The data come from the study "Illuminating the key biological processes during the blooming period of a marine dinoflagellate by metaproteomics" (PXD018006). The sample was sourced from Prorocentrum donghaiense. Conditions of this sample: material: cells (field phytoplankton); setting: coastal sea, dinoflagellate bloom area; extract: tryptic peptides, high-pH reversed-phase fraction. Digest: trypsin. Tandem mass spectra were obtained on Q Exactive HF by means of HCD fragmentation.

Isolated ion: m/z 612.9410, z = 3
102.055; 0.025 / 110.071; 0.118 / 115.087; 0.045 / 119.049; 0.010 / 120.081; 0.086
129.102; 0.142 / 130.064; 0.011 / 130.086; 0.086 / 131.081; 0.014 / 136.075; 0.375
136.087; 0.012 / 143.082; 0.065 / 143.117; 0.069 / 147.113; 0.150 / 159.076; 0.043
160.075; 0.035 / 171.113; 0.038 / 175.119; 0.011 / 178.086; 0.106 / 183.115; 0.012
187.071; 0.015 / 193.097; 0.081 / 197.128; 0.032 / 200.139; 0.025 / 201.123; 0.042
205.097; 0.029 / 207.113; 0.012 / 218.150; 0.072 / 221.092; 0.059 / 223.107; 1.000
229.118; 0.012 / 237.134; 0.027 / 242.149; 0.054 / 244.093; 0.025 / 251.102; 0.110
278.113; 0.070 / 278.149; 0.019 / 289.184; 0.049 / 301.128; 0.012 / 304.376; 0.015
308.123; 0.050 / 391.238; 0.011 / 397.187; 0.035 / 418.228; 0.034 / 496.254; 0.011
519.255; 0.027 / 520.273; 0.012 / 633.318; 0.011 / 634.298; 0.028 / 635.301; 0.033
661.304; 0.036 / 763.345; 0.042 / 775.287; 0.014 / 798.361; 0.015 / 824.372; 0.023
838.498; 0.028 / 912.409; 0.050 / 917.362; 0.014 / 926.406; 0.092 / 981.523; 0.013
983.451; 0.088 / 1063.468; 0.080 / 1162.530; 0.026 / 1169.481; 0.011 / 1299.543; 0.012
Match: SYGYGFVHYETDEAAK
Match probability: 99%
Formula: C84H113N19O28
Error: +0.5 ppm
Explained intensity: 75%
Cleavages seen: 11 of 15
Source protein: RRM domain-containing protein (PCOR1329_LOCUS5563, A0ABN9PSG7)
Measured neutral mass: 1835.801 Da
Peak identities: 147.113 [y1 +K]; 218.150 [y2 +A]; 289.184 [y3 +A]; 418.228 [y4 +E]; 634.298 [y6 +TD]; 763.345 [y7 +E]; 926.406 [y8 +Y]; 1063.468 [y9 +H]; 1162.530 [y10 +V]; 251.102 [b2 +SY]; 308.123 [b3 +G]; 129.102 [y1-H2O]; 130.086 [y1-NH3]; 200.139 [y2-H2O]; 201.123 [y2-NH3]; 223.107 [a2]; 115.087 [internal-AA-CO]; 143.082 [internal-AA]; 193.097 [internal-YG-CO]; 205.097 [internal-GF]; 221.092 [internal-YG]; 237.134 [internal-VH]; 278.113 [internal-GYG]; 301.128 [internal-HY]; 102.055 [immonium E]; 110.071 [immonium H]; 120.081 [immonium F]; 136.075 [immonium Y]